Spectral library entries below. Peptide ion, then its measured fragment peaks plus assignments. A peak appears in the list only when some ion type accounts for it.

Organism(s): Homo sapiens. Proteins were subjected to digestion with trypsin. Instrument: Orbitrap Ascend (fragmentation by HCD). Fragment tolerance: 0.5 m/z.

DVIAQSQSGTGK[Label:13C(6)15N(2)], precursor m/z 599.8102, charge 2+
137.1,5 (y1-H2O) | 187.1,57 (a2) | 212.1,5 (y2) | 215.1,42 (b2) | 313.2,7 (y3) | 328.2,23 (b3) | 370.2,11 (y4) | 391.6,9 (y8-H2O²⁺)
399.2,7 (b4) | 436.2,4 (y9²⁺) | 439.3,4 (y5-H2O) | 457.2,22 (y5) | 568.3,8 (y6-NH3) | 585.3,9 (y6) | 654.3,4 (y7-H2O) | 655.3,4 (y7-NH3)
672.4,54 (y7) | 800.5,45 (y8) | 853.5,9 (y9-H2O) | 871.5,100 (y9) | 872.6,5 (y9 iso1) | 984.6,31 (y10)
Estimated probability: 0.99

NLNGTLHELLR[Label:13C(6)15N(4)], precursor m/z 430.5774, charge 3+
167.2,14 (y1-H2O) | 185.1,44 (y1) | 200.1,53 (a2 or b4²⁺) | 211.2,12 (b2-NH3) | 228.0,10 (b2) | 339.2,52 (y5²⁺) | 395.7,29 (y6²⁺) | 411.3,44 (y3)
474.8,28 (y8²⁺) | 531.7,19 (y9²⁺) | 540.4,80 (y4) | 677.5,100 (y5) | 790.6,37 (y6) | 891.7,14 (y7) | 948.6,11 (y8)
Estimated probability: 0.99

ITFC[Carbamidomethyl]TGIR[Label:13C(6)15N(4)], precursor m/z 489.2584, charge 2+
120.0,23 (imm. F) | 185.1,13 (y1) | 187.1,21 (a2) | 197.1,6 (b2-H2O) | 215.1,10 (b2) | 355.2,9 (y3) | 382.2,8 (y6²⁺) | 438.2,6 (y4-H2O)
456.2,21 (y4) | 504.3,8 (b4-H2O) | 598.3,5 (y5-H2O) | 616.4,42 (y5) | 617.4,7 (y5 iso1) | 763.4,100 (y6) | 764.3,6 (y6 iso1) | 793.5,5 (b7)
864.5,70 (y7)
Estimated probability: 0.99

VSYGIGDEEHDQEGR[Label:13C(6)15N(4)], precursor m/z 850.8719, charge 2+
187.1,5 (b2) | 242.1,17 (y2) | 332.2,6 (b3-H2O) | 353.1,8 (y3-H2O) | 389.2,6 (b4-H2O) | 407.2,21 (b4) | 482.2,7 (y4-NH3) | 499.2,25 (y4)
591.3,33 (y10²⁺) | 597.2,5 (y5-NH3) | 614.3,13 (y5) | 647.8,18 (y11²⁺) | 676.3,32 (y12²⁺) | 748.9,18 (y13-H2O²⁺) | 751.4,28 (y6) | 757.9,23 (y13²⁺)
792.4,11 (y14-H2O²⁺) | 801.3,29 (y14²⁺) | 842.1,16 (prec-H2O²⁺) | 880.5,24 (y7) | 991.4,9 (y8-H2O) | 1009.5,25 (y8) | 1124.4,22 (y9) | 1181.5,100 (y10)
1294.5,17 (y11) | 1351.6,42 (y12) | 1514.7,6 (y13)
Estimated probability: 0.99

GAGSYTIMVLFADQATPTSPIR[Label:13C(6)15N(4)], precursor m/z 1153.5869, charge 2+
185.0,13 (y1) | 395.2,13 (y3) | 519.3,12 (b6-H2O) | 622.5,14 (a7) | 650.3,13 (b7) | 662.4,10 (y6-H2O) | 680.5,54 (y6) | 681.3,18 (y6 iso1)
763.3,18 (b8-H2O or y14²⁺) | 781.4,35 (b8 or y7) | 852.6,25 (y8) | 862.5,17 (b9-H2O) | 980.6,48 (y9) | 1095.6,33 (y10) | 1166.6,52 (y11) | 1313.7,93 (y12)
1426.8,100 (y13) | 1525.8,48 (y14) | 1656.9,52 (y15) | 1770.0,22 (y16)
Estimated probability: 0.99